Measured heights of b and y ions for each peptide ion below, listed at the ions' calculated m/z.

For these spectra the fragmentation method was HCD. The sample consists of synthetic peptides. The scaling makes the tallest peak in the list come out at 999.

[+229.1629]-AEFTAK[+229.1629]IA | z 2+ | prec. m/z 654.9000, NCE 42
- moz:430.250, intensity:999, label:b2
- moz:301.207, intensity:689, label:b1
- moz:678.366, intensity:599, label:b4
- moz:577.318, intensity:509, label:b3
- moz:553.834, intensity:440, label:b6++
- moz:749.403, intensity:430, label:b5
- moz:560.397, intensity:380, label:y3
- moz:631.434, intensity:360, label:y4
- moz:732.482, intensity:220, label:y5
- moz:879.550, intensity:160, label:y6
- moz:1008.593, intensity:130, label:y7
- moz:610.376, intensity:100, label:b7++

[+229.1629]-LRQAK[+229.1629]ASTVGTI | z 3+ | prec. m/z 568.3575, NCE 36
- moz:735.961, intensity:999, label:b10++
- moz:657.917, intensity:839, label:b8++
- moz:707.451, intensity:659, label:b9++
- moz:132.102, intensity:470, label:y1
- moz:233.150, intensity:460, label:y2
- moz:786.485, intensity:330, label:b11++
- moz:607.393, intensity:220, label:b7++
- moz:698.451, intensity:100, label:b4
- moz:250.181, intensity:80, label:b2++
- moz:290.171, intensity:80, label:y3
- moz:563.877, intensity:70, label:b6++
- moz:343.254, intensity:60, label:b1
- moz:314.211, intensity:40, label:b3++
- moz:528.358, intensity:40, label:b5++
- moz:680.909, intensity:30, label:y11++

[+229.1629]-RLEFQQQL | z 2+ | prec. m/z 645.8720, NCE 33
- moz:580.325, intensity:999, label:b7++
- moz:516.295, intensity:569, label:b6++
- moz:452.266, intensity:220, label:b5++
- moz:903.525, intensity:170, label:b5
- moz:1031.583, intensity:170, label:b6
- moz:628.398, intensity:130, label:b3
- moz:260.160, intensity:110, label:y2
- moz:386.271, intensity:70, label:b1
- moz:775.466, intensity:70, label:b4
- moz:388.237, intensity:60, label:b4++
- moz:132.102, intensity:40, label:y1
- moz:499.355, intensity:20, label:b2
- moz:663.346, intensity:20, label:y5
- moz:1159.642, intensity:20, label:b7

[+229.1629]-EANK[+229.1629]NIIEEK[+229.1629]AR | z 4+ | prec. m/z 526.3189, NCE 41
- moz:175.119, intensity:999, label:y1
- moz:508.300, intensity:986, label:b5++
- moz:451.279, intensity:346, label:b4++
- moz:564.843, intensity:320, label:b6++
- moz:643.385, intensity:253, label:b11+++
- moz:359.213, intensity:213, label:b1
- moz:861.499, intensity:200, label:y5
- moz:366.732, intensity:186, label:y4++
- moz:974.583, intensity:186, label:y6
- moz:302.211, intensity:173, label:y3++
- moz:582.021, intensity:173, label:y11+++
- moz:621.385, intensity:133, label:b7++
- moz:430.250, intensity:120, label:b2
- moz:487.795, intensity:120, label:y6++
- moz:544.293, intensity:107, label:b3
- moz:619.706, intensity:107, label:b10+++
- moz:685.906, intensity:107, label:b8++
- moz:246.156, intensity:93, label:y2
- moz:431.253, intensity:93, label:y5++
- moz:750.427, intensity:93, label:b9++
- moz:732.457, intensity:67, label:y4
- moz:1201.710, intensity:67, label:y8
- moz:601.359, intensity:40, label:y8++
- moz:603.414, intensity:40, label:y3
- moz:1087.667, intensity:40, label:y7

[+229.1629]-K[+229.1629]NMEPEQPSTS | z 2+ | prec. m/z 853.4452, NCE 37
- moz:658.358, intensity:999, label:b7++
- moz:594.328, intensity:899, label:b6++
- moz:961.554, intensity:609, label:b4
- moz:391.182, intensity:400, label:y4
- moz:529.807, intensity:270, label:b5++
- moz:1187.649, intensity:270, label:b6
- moz:587.428, intensity:230, label:b1
- moz:1315.708, intensity:210, label:b7
- moz:701.471, intensity:200, label:b2
- moz:207.098, intensity:190, label:y2
- moz:832.512, intensity:190, label:b3
- moz:294.130, intensity:80, label:y3
- moz:750.400, intensity:60, label:b9++
- moz:706.884, intensity:40, label:b8++
- moz:1058.607, intensity:40, label:b5
- moz:519.241, intensity:30, label:y5
- moz:745.336, intensity:30, label:y7
- moz:106.050, intensity:20, label:y1
- moz:800.924, intensity:10, label:b10++

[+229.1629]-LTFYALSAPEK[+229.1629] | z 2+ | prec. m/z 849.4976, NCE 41
- moz:602.371, intensity:999, label:y3
- moz:343.254, intensity:629, label:b1
- moz:444.302, intensity:619, label:b2
- moz:376.276, intensity:579, label:y1
- moz:754.434, intensity:559, label:b4
- moz:591.370, intensity:539, label:b3
- moz:825.471, intensity:519, label:b5
- moz:673.408, intensity:250, label:y4
- moz:760.440, intensity:240, label:y5
- moz:938.555, intensity:210, label:b6
- moz:1025.587, intensity:140, label:b7
- moz:873.524, intensity:110, label:y6
- moz:944.561, intensity:90, label:y7
- moz:505.318, intensity:80, label:y2
- moz:1107.625, intensity:40, label:y8
- moz:1096.624, intensity:20, label:b8
- moz:1254.693, intensity:20, label:y9
- moz:1355.741, intensity:20, label:y10

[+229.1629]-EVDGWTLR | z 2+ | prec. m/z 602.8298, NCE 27
- moz:573.308, intensity:999, label:b3
- moz:632.352, intensity:929, label:y5
- moz:175.119, intensity:390, label:y1
- moz:359.213, intensity:150, label:b1
- moz:917.457, intensity:110, label:b6
- moz:816.409, intensity:90, label:b5
- moz:630.330, intensity:70, label:b4
- moz:458.281, intensity:60, label:b2
- moz:846.447, intensity:60, label:y7
- moz:288.203, intensity:40, label:y2
- moz:575.330, intensity:40, label:y4
- moz:747.378, intensity:40, label:y6
- moz:389.251, intensity:10, label:y3

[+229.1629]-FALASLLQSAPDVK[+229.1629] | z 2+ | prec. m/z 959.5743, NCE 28
- moz:687.424, intensity:999, label:y4
- moz:475.344, intensity:719, label:y2
- moz:945.597, intensity:509, label:b7
- moz:845.493, intensity:480, label:y6
- moz:832.513, intensity:410, label:b6
- moz:1073.656, intensity:400, label:b8
- moz:1231.725, intensity:360, label:b10
- moz:376.276, intensity:350, label:y1
- moz:632.397, intensity:350, label:b4
- moz:758.461, intensity:340, label:y5
- moz:973.552, intensity:340, label:y7
- moz:1086.636, intensity:340, label:y8
- moz:561.360, intensity:330, label:b3
- moz:719.429, intensity:240, label:b5
- moz:1160.688, intensity:240, label:b9
- moz:1286.752, intensity:240, label:y10
- moz:1443.804, intensity:220, label:b12
- moz:448.276, intensity:190, label:b2
- moz:1357.789, intensity:150, label:y11
- moz:377.239, intensity:140, label:b1
- moz:1199.720, intensity:100, label:y9
- moz:1542.873, intensity:100, label:b13
- moz:1470.873, intensity:80, label:y12
- moz:1541.910, intensity:70, label:y13

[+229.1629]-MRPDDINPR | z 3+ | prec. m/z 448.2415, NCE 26
- moz:365.199, intensity:999, label:b4++
- moz:422.713, intensity:999, label:b5++
- moz:536.276, intensity:749, label:b7++
- moz:499.299, intensity:699, label:y4
- moz:614.326, intensity:599, label:y5
- moz:259.160, intensity:300, label:b2++
- moz:272.172, intensity:250, label:y2
- moz:386.215, intensity:250, label:y3
- moz:826.405, intensity:200, label:y7
- moz:175.119, intensity:150, label:y1
- moz:413.706, intensity:100, label:y7++
- moz:479.255, intensity:100, label:b6++
- moz:584.803, intensity:100, label:b8++
- moz:361.211, intensity:50, label:b1
- moz:729.353, intensity:50, label:y6

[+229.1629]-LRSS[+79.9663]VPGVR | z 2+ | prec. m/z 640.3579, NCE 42
- moz:175.119, intensity:999, label:y1
- moz:428.262, intensity:539, label:y4
- moz:527.330, intensity:240, label:y5
- moz:343.254, intensity:120, label:b1
- moz:274.187, intensity:50, label:y2
- moz:586.387, intensity:50, label:b3
- moz:331.209, intensity:40, label:y3

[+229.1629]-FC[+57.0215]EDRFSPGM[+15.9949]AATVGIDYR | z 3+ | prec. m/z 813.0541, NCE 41
- moz:338.182, intensity:999, label:y2
- moz:175.119, intensity:220, label:y1
- moz:781.339, intensity:110, label:b4
- moz:377.239, intensity:70, label:b1
- moz:469.224, intensity:50, label:b5++
- moz:537.269, intensity:50, label:b2
- moz:666.312, intensity:50, label:b3
- moz:722.383, intensity:50, label:y6
- moz:623.315, intensity:40, label:y5
- moz:663.311, intensity:40, label:b9++
- moz:894.468, intensity:40, label:y8
- moz:965.505, intensity:40, label:y9
- moz:453.209, intensity:20, label:y3
- moz:542.758, intensity:20, label:b6++
- moz:586.274, intensity:20, label:b7++
- moz:823.431, intensity:20, label:y7
- moz:736.829, intensity:10, label:b10++
- moz:1171.540, intensity:10, label:b7

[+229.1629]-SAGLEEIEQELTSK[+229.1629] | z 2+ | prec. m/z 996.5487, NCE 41
- moz:816.430, intensity:999, label:b6
- moz:687.387, intensity:719, label:b5
- moz:445.261, intensity:709, label:b3
- moz:317.202, intensity:549, label:b1
- moz:463.308, intensity:490, label:y2
- moz:558.345, intensity:480, label:b4
- moz:564.355, intensity:430, label:y3
- moz:376.276, intensity:420, label:y1
- moz:388.239, intensity:370, label:b2
- moz:677.440, intensity:290, label:y4
- moz:929.514, intensity:290, label:b7
- moz:1058.557, intensity:260, label:b8
- moz:806.482, intensity:140, label:y5
- moz:1186.615, intensity:140, label:b9
- moz:1315.658, intensity:130, label:b10
- moz:934.541, intensity:120, label:y6
- moz:1063.583, intensity:110, label:y7
- moz:1176.667, intensity:60, label:y8
- moz:1305.710, intensity:30, label:y9
- moz:1428.742, intensity:30, label:b11
- moz:1434.753, intensity:20, label:y10
- moz:1529.790, intensity:10, label:b12
- moz:1604.858, intensity:10, label:y12